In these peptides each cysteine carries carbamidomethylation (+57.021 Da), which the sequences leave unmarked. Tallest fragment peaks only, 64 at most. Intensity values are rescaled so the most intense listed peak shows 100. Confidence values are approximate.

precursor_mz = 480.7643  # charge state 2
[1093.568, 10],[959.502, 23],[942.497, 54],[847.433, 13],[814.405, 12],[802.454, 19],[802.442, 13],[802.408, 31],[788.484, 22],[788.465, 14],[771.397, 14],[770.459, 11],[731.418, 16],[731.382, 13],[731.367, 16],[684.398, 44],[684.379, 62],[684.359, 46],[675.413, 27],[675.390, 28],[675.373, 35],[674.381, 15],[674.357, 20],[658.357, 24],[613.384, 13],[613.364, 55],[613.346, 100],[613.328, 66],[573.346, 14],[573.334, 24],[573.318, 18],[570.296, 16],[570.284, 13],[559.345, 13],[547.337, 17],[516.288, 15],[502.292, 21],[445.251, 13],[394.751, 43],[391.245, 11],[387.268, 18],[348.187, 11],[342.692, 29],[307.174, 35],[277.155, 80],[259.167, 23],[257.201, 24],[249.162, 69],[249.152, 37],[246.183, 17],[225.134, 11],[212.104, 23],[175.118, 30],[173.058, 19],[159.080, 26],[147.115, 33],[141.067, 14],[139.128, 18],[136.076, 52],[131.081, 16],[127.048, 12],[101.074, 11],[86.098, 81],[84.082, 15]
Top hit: LYAPAAQAR, confident, 99%
Formula: C43H69N13O12 | Calculated mass: 959.5189 Da | Precursor error: -5.0 ppm | Cleavages seen: 6 of 8 | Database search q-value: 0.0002 | Measured neutral mass: 959.514 Da | Stretches of unproven order: A6-A8
Ions assigned: imm(L/I) (86.098) | imm(Y) (136.076) | y1 (175.118) | a2 (249.162) | b2 (277.155) | y6^2 (307.174) | y7^2 (342.692) | b3 (348.187) | b4 (445.251) | b5 (516.288) | y6 (613.346) | y7 (684.379) | y8 (847.433)

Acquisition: The sample was taken from Streptomyces globisporus. The sample: material: mycelium; setting: rhizosphere isolate of wild medicinal plants; medium: ISP-4 broth; time: 3 days growth; extract: intracellular proteins, tryptic digest. The proteins underwent trypsin digestion. Instrument of acquisition: TripleTOF 5600.